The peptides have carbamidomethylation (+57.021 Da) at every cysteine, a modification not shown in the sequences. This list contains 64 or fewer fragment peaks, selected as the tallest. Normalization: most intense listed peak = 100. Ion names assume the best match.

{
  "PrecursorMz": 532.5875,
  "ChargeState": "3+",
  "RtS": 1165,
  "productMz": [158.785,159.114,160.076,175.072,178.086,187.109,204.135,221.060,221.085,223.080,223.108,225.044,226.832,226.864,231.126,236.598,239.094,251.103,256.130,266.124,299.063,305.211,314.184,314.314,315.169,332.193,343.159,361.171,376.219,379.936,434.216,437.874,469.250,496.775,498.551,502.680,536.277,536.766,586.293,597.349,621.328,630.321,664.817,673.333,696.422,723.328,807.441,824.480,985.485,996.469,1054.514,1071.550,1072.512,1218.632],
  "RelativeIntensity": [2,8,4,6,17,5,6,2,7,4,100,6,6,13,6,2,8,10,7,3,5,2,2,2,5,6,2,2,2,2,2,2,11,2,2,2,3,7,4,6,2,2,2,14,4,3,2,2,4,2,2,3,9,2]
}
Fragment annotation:
- 204.14: y2+
- 332.19: y3+
- 469.25: y4+
- 597.35: y5+
- 696.42: y6+
- 985.49: y8+
- 1072.51: y9+
- 536.77: y9++
- 586.29: y10++
- 673.33: y12++
- 251.10: b2+
- 187.11: y2-NH3+
- 314.18: y3-H2O+
- 315.17: y3-NH3+
- 1054.51: y9-H2O+
- 664.82: y12-NH3++
- 223.11: a2+
- 175.07: internal SS
- 266.12: internal HQ
- 361.17: internal SSVS
Peptide candidates:
1) SYSSVSCQ[Deamidated]VKHQGK 0.95
Formula: C66H106N20O24S | Theoretical neutral mass: 1594.7410 Da | Mass error: -0.2 ppm | Share of listed intensity explained: 60% | Backbone bonds with an ion: 9 of 13 | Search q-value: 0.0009 | Neutral mass: 1594.741 Da | Order not shown by the fragments: S1-Y2, C7-Q8, G13-K14

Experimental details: The sample comes from Equus caballus. Conditions of this sample: health: non-pregnant; time: day 14 post-ovulation. Proteins were digested with trypsin. Fragmentation: HCD.